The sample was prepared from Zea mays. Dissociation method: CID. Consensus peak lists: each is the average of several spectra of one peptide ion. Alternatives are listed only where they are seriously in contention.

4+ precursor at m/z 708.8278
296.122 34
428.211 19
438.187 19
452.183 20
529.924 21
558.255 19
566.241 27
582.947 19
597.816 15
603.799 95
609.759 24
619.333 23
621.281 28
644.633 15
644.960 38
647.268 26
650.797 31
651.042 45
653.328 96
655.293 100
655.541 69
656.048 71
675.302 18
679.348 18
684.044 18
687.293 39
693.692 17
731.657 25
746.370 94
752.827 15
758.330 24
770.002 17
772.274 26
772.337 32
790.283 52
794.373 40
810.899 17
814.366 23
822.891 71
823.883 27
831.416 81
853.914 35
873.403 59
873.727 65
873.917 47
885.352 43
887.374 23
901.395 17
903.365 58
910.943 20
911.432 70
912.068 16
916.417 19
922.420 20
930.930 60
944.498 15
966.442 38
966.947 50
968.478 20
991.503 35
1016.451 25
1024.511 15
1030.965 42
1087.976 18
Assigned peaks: y5 (619.333), y7 +PD (831.416), y8 +L (944.498), y10++ +IH (597.816), y11++ +Y (679.348), y13++ +DD (794.373), y13+++ (529.924), y14++ +G (822.891), y15++ +T (873.403), y16++ +D (930.930), y17++ +A (966.442), y17+++ (644.633), y18++ +E (1030.965), y23++++ (655.293), y24++++ +D (684.044), b7 (772.337), b8 +E (901.395), y7-NH3 (814.366), y16-NH3++ (922.420), y19-NH3++ (1087.976), internal PTLDM (558.255), internal PTLDME (687.293), y23++++ M+1 (655.541), y15++ M+1 (873.917), y17++ M+1 (966.947)
Best candidate: VDPTLDMEADTGDDYIHLPDHGIHR (confidence 90%)
Mods: none | Molecular formula: C121H182N34O43S | Calculated mass: 2831.2821 Da | Intensity explained: 41% | Stretches of unproven order: P3-M7, I16-H17, P19-D20, H21-R25